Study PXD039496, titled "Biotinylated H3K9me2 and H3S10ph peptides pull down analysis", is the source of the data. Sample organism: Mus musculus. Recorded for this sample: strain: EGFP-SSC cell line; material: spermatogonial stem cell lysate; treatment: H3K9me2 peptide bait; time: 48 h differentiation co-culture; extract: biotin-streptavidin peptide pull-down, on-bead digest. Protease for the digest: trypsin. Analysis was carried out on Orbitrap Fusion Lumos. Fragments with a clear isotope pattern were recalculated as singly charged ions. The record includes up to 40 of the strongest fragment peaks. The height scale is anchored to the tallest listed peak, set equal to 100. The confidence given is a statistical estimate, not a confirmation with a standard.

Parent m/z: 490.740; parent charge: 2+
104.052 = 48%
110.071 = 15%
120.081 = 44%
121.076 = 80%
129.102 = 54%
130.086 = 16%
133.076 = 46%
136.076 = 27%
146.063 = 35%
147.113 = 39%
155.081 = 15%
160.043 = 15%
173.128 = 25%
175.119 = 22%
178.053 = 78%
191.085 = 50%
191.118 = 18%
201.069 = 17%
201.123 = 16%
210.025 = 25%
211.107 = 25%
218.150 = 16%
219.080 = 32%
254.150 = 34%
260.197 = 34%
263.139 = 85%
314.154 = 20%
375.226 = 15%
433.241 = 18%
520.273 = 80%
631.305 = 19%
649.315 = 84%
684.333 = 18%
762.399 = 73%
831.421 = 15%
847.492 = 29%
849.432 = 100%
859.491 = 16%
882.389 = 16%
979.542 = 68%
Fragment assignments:
849.432 → y8
649.315 → y6
520.273 → y5
762.399 → y7
129.102 → y1-H2O
191.085 → a2
104.052 → immonium M
147.113 → y1
219.080 → b2
314.154 → b3-H2O
631.305 → y6-H2O
433.241 → y4
201.069 → b2-H2O
130.086 → y1-NH3
201.123 → y2-NH3
218.150 → y2
831.421 → y8-H2O
Best candidate: MSLESSQAK 99%
Formula: C39H69N11O16S
Intensity explained: 47%
Neutral mass: 979.465 Da
Residues the ladder does not order: S6-Q7